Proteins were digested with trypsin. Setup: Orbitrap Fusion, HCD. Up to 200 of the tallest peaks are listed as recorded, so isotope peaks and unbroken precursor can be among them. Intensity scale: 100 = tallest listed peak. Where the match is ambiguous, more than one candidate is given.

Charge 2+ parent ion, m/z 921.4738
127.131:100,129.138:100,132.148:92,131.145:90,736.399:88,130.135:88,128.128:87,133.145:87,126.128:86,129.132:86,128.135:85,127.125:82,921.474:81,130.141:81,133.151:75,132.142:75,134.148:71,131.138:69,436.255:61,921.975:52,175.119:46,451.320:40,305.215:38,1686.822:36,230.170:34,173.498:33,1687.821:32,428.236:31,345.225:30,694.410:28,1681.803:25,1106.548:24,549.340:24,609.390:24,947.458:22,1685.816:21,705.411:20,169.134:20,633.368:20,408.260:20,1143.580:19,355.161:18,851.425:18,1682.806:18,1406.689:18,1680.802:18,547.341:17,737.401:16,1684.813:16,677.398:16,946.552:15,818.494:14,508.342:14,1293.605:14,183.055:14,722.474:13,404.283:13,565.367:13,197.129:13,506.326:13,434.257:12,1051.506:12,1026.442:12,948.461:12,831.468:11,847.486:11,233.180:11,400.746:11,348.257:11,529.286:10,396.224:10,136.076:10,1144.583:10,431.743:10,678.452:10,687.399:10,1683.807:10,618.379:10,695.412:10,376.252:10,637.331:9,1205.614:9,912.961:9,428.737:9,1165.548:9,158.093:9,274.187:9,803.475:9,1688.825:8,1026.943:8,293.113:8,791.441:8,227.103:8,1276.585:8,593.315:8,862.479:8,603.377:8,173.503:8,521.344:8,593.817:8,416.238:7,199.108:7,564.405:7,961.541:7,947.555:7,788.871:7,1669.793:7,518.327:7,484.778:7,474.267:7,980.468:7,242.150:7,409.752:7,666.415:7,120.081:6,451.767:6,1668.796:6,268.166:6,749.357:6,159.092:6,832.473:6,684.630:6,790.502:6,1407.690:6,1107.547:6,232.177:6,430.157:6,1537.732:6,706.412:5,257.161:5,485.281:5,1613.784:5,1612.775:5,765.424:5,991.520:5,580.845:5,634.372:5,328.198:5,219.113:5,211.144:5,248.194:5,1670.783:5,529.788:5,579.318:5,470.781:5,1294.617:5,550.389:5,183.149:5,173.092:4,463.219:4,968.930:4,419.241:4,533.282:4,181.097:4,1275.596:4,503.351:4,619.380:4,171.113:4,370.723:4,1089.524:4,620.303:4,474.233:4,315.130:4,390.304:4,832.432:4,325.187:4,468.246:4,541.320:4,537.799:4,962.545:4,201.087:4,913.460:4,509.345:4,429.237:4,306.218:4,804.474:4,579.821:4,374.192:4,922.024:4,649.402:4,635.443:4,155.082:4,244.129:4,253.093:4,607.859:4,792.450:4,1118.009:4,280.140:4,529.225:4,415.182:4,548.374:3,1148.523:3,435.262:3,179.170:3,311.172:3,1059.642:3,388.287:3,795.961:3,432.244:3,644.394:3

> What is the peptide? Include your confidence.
{"[+304.2071]-MIQNAEDVYEAVR": 0.99}

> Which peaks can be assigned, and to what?
tag reporter 127.131; tag reporter 129.138; tag reporter 132.148; tag reporter 131.145; y6 736.399; tag reporter 130.135; tag reporter 128.128; tag reporter 133.145; tag reporter 126.128; tag reporter 129.132; tag reporter 128.135; tag reporter 127.125; parent^2 921.474; tag reporter 130.141; tag reporter 133.151; tag reporter 132.142; tag reporter 134.148; tag reporter 131.138; b1 436.255; parent^2 isotope 921.975; y1 175.119; whole tag 305.215; y3 345.225; b7 1106.548; b2 549.340; a1 408.260; y7 851.425; y12 1406.689; y6 isotope 737.401; b3 677.398; y11 1293.605; y9 1051.506; imm. Y 136.076; y5 637.331; b8 1205.614; parent-17^2 912.961; y10 1165.548; y1-17 158.093; y2 274.187; b4 791.441; y11-17 1276.585; b5 862.479; a2 521.344; y4 474.267; y8 980.468; y12 isotope 1407.690; b7 isotope 1107.547; int. NAED 430.157; y2-17 257.161; b6 991.520; y3-17 328.198; y11 isotope 1294.617; int. VYEA 463.219; y11-18 1275.596; b7-17 1089.524; y5-17 620.303; int. NAE 315.130; parent-17^2 isotope 913.460; whole tag isotope 306.218; a3 649.402; b4 isotope 792.450; int. AEDV 415.182; y10-17 1148.523

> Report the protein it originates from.
Serine protease HTRA2, mitochondrial (Htra2, F7FLZ6), residues 420 to 432.

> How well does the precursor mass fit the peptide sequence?
Since the calculated m/z is 921.4730, the error works out to +0.9 ppm.